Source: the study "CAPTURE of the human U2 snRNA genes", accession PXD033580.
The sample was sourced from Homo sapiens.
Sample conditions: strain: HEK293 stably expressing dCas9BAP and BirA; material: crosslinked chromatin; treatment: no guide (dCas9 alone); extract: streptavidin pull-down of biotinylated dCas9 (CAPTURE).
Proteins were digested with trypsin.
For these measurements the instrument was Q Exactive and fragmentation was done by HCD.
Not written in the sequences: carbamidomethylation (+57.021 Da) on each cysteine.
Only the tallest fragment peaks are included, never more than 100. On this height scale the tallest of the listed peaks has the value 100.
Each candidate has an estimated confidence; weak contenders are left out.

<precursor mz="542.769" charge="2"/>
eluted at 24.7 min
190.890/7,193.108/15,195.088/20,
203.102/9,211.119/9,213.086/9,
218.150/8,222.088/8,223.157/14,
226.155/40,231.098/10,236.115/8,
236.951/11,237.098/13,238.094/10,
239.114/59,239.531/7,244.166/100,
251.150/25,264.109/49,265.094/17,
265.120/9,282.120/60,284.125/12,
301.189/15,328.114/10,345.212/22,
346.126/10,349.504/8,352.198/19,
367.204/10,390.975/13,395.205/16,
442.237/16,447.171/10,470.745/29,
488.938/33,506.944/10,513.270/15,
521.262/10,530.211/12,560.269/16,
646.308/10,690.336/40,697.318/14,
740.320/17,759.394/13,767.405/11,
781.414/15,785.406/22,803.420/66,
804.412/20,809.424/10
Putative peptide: [+43.0058]-THLTEDTPK - 0.90
Mods: carbamylation on the N-terminus
Chemical formula: C45H73N13O18
Monoisotopic mass: 1083.5197 Da
Backbone bonds with an ion: 5 of 8
Protein's organism: Homo sapiens
Precursor neutral mass: 1083.523 Da
Order taken from the database: T4-D6, P8-K9
Ions assigned: 203.102 internal-TE-CO; 213.086 internal-TE-H2O; 223.157 internal-HL-CO; 226.155 y2-H2O; 231.098 internal-TE; 244.166 y2; 251.150 internal-HL; 264.109 b2-H2O; 282.120 b2; 328.114 internal-TED-H2O; 345.212 y3; 346.126 internal-TED; 352.198 internal-HLT; 367.204 a3; 395.205 b3; 442.237 y4-H2O; 447.171 internal-TEDT; 470.745 y8++; 690.336 y6; 740.320 b6; 785.406 y7-H2O; 803.420 y7